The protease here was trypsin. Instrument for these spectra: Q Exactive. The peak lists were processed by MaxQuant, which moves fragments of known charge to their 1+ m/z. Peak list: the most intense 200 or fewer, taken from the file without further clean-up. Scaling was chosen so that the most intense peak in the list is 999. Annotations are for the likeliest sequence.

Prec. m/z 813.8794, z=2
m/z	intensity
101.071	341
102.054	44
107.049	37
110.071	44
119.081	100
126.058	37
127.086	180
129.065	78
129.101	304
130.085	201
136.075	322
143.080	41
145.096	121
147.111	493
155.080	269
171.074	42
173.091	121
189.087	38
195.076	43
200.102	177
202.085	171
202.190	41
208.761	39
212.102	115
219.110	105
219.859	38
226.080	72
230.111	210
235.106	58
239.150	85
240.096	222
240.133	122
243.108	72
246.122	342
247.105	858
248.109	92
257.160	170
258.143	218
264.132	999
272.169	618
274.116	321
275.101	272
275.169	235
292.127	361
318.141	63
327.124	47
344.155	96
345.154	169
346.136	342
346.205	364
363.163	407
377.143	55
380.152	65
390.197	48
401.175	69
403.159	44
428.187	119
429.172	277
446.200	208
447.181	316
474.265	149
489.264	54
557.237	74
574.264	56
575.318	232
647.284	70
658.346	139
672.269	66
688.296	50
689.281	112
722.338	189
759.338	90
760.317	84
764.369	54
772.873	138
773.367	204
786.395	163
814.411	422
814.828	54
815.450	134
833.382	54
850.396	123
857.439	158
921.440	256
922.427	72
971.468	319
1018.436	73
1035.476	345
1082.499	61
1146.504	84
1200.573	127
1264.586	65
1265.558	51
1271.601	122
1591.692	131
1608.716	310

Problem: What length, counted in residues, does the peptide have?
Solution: 14 residues.

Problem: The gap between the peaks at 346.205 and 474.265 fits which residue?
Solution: The residue matching the gap of 128.060 is glutamine (Q), residue mass 128.059.

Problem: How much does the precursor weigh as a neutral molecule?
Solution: Applying (m/z − 1.00728) × 2 yields 1625.744 Da.

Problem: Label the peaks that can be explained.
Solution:
147.111	y1 +K
275.169	y2 +Q
346.205	y3 +A
474.265	y4 +Q
575.318	y5 +T
722.338	y6 +M[Oxidation]
850.396	y7 +Q
921.440	y8 +A
1035.476	y9 +N
1264.586	y11 +TQ
292.127	b2 +QY
363.163	b3 +A
129.101	y1-H2O
130.085	y1-NH3
257.160	y2-H2O
258.143	y2-NH3
658.346	y6-CH4SO
833.382	y7-NH3
857.439	y8-CH4SO
1146.504	y10-NH3
274.116	b2-H2O
275.101	b2-NH3
345.154	b3-H2O
346.136	b3-NH3
446.200	b4-H2O
447.181	b4-NH3
574.264	b5-H2O
688.296	b6-H2O
689.281	b6-NH3
759.338	b7-H2O
760.317	b7-NH3
101.071	a1
264.132	a2
145.096	AT-CO internal
155.080	AT-H2O internal
173.091	AT internal
200.102	AQ internal
212.102	TQ-H2O internal
230.111	TQ internal
235.106	YA internal
243.108	QN internal
344.155	TQN internal
377.143	QM[Oxidation]T internal
136.075	immonium Y

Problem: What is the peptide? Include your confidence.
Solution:
1. QYATQNAQM[Oxidation]TQAQK (confidence 0.99)

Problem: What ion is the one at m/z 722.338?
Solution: Ion y6 is the peak at m/z 722.338: the last 6 residues (MTQAQK), charge 1+.

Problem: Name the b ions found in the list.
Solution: b2 and b3.

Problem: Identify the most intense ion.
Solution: m/z 264.132 is identified as a2, representing the first 2 residues (QY), charge 1+, minus CO.

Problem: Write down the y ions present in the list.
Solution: y1, y2, y3, y4, y5, y6, y7, y8, y9 and y11.